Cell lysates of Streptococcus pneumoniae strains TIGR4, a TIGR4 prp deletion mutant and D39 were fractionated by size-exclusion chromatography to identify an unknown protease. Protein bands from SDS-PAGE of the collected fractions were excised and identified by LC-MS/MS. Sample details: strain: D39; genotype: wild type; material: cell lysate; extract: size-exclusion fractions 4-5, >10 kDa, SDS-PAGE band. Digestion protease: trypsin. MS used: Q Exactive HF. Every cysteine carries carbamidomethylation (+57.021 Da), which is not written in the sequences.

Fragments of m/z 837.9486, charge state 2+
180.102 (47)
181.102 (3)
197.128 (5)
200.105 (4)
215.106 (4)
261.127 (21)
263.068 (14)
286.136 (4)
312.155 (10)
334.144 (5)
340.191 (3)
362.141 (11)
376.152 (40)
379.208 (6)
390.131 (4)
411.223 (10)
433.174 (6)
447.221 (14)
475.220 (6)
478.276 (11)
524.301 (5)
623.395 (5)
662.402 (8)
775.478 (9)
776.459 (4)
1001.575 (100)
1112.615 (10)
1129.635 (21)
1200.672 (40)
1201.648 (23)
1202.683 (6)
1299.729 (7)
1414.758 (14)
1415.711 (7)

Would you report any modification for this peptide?
Yes, it is modified: oxidation on M2.

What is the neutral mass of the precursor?
M = (m/z − 1.00728) × 2 = 1673.883 Da.

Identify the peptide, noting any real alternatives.
1) LM[Oxidation]DVAQPELAIVFGR (confidence 0.99)

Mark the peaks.
b2-CH4SO (197.128), b2 (261.127), int. M[Oxidation]D (263.068), b3-CH4SO (312.155), b3 (376.152), y3 (379.208), b4-CH4SO (411.223), int. M[Oxidation]DVA (433.174), b4 (475.220), y4 (478.276), y6 (662.402), y7 (775.478), y9 (1001.575), y10-NH3 (1112.615), y10 (1129.635), y11 (1200.672), y12 (1299.729), y13 (1414.758)

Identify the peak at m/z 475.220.
The peak at m/z 475.220 comes from b4, that is, the first 4 residues (LMDV), charge 1+.

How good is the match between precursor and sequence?
Against the calculated m/z of 837.9478, the error is +0.9 ppm.

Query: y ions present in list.
y3, y4, y6, y7, y9, y10, y11, y12 and y13.